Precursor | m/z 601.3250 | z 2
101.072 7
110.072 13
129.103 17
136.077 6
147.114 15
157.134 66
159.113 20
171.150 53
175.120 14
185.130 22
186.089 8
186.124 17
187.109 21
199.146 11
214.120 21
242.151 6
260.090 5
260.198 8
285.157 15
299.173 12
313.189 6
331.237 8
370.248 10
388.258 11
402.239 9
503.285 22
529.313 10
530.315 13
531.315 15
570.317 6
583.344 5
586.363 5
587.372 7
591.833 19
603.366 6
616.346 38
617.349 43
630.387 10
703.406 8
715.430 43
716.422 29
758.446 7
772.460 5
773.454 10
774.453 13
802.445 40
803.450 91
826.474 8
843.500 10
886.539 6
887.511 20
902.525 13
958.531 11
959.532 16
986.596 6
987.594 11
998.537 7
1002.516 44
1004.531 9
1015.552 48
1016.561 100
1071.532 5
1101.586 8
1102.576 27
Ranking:
#1 VSGDQLVDGAIK (fairly high, 90%)
Mods: none; Calculated monoisotopic mass: 1200.6350 Da; Mass error: +0.4 ppm; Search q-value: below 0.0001; Protein: C-terminal-processing peptidase S41A (DEACI_0327, A0A8S0X320); Protein's organism: Acididesulfobacillus acetoxydans; Order not shown by the fragments: L6-V7
Fragment assignments:
ion	m/z
imm Q	101.072
y1-H2O	129.103
y1	147.114
a2	159.113
b2	187.109
internal SGD	260.090
y2	260.198
y3	331.237
y4-H2O	370.248
y4	388.258
y5	503.285
y7	715.430
y8-NH3	826.474
y8	843.500
y9	958.531
y10	1015.552
y11	1102.576
Probable second peptide in the scan: AIGGVSVSGPSIR, 2+, precursor 600.34. Ions: y1 175.120, b2 185.130, b3 242.151, b4 299.173, y5 529.313, y6 616.346, y8 802.445

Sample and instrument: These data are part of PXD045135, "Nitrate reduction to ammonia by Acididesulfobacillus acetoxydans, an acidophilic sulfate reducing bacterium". Organism of origin: Acididesulfobacillus acetoxydans. Acididesulfobacillus acetoxydans, an acidophilic sulfate reducer, was grown with nitrate or sulfate as electron acceptor to find enzymes of dissimilatory nitrate reduction to ammonium. Comparative proteomics of four biological replicates per condition was performed. The sample: strain: DSM 29876; material: cells; medium: anoxic basal medium with glycerol and yeast extract; time: mid-exponential phase; treatment: nitrate as electron acceptor (20 mM nitrate). For digestion, trypsin was used. Acquired on Orbitrap Exploris 480 with HCD.